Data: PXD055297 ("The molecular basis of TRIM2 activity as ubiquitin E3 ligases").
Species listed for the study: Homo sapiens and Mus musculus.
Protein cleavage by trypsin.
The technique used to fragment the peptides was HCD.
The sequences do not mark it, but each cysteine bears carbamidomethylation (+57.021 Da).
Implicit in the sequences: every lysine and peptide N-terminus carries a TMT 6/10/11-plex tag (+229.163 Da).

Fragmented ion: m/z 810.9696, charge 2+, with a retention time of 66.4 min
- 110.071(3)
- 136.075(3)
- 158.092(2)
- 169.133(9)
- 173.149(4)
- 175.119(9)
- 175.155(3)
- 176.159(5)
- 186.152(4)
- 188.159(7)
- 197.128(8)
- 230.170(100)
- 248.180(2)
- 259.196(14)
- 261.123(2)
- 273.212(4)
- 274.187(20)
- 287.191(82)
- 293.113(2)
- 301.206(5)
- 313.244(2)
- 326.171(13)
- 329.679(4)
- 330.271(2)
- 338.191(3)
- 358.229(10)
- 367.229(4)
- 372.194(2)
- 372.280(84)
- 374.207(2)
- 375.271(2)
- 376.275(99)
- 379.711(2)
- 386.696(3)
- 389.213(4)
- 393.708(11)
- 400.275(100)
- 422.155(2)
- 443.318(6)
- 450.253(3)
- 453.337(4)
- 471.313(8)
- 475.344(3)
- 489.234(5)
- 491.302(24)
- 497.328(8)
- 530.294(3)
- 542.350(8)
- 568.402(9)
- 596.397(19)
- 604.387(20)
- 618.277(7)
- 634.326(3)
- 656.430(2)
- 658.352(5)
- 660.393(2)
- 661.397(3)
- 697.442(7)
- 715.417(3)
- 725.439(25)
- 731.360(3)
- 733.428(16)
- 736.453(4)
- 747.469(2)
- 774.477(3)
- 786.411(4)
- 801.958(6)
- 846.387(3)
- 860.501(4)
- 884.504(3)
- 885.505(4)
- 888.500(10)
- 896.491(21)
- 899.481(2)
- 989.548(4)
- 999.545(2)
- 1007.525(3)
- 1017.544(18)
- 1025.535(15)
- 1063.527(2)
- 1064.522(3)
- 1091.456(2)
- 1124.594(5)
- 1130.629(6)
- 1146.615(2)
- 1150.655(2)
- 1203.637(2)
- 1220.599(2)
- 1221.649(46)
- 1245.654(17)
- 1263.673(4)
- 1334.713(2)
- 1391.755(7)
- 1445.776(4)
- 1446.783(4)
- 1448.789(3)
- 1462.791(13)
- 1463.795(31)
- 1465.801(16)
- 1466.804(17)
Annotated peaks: Y immonium 136.08, int. PV-28 169.13, int. PV 197.13, intact tag 230.17, a1 259.20, b1 287.19, int. EY 293.11, int. PVE 326.17, a2 372.28, y1 376.28, b2 400.28, int. EYE 422.16, int. PVEY 489.23, y2 491.30, b3 497.33, a4 568.40, b4 596.40, y3 604.39, int. PVEYE 618.28, a5 697.44, y4-18 715.42, b5 725.44, int. PVEYEI 731.36, y4 733.43, prec-18(2+) 801.96, b6 888.50, y5 896.49, a7 989.55, y6-18 1007.53, b7 1017.54, y6 1025.54, y7 1124.59, b8 1130.63, y8-18 1203.64, y8 1221.65, b9 1245.65
Top candidate: GLPVEYEIDK
Match probability: 0.99
Alternatives: none
Mods: only the fixed ones; Molecular formula: C69[13C]8H123N13[15N]2O22; Theoretical neutral mass: 1619.9176 Da; Mass error: +4.3 ppm